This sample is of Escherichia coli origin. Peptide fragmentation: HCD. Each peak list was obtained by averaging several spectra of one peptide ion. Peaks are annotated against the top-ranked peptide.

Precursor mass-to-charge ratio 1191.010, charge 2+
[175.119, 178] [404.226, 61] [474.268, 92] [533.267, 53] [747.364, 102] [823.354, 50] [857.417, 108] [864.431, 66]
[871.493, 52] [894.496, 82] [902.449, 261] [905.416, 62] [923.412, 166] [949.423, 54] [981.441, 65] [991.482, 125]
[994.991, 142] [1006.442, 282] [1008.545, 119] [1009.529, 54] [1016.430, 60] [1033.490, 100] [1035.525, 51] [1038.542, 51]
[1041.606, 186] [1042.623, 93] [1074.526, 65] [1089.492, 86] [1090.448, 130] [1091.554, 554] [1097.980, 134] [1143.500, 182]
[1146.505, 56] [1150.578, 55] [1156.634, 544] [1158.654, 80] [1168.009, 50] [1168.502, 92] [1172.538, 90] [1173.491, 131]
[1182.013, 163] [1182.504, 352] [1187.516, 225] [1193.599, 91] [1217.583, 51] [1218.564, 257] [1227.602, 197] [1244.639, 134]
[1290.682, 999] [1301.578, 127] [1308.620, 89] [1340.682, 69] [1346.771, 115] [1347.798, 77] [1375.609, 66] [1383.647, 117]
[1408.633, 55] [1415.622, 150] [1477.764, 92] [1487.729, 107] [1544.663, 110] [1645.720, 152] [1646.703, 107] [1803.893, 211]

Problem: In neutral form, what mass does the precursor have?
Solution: Subtract 1.00728 from the m/z and multiply the result by 2: 2380.005 Da.

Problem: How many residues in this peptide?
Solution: Its length is 23 residues.

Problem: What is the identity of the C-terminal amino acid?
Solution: Arginine (R)

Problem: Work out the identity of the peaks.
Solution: 175.12: y1, 404.23: y4, 533.27: y5, 747.36: y7, 949.42: y9, 1006.44: y10, 1143.50: y11, 1301.58: y13, 1415.62: y14, 1544.66: y15, 1645.72: y16, 823.35: y16^2+, 923.41: y18^2+, 1016.43: y20^2+, 1097.98: y21^2+, 1146.51: y22-H2O^2+, 1182.01: precursor-H2O^2+, 1182.50: precursor-NH3^2+, 1646.70: y16 isotope

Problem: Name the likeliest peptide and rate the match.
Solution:
1) ADYADSLTENGTHGSDS(+27.99)VESAAR	95%

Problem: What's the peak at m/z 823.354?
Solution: Peak at m/z 823.354, assigned y16^2+: the last 16 residues (TENGTHGSDSVESAAR), charge 2+.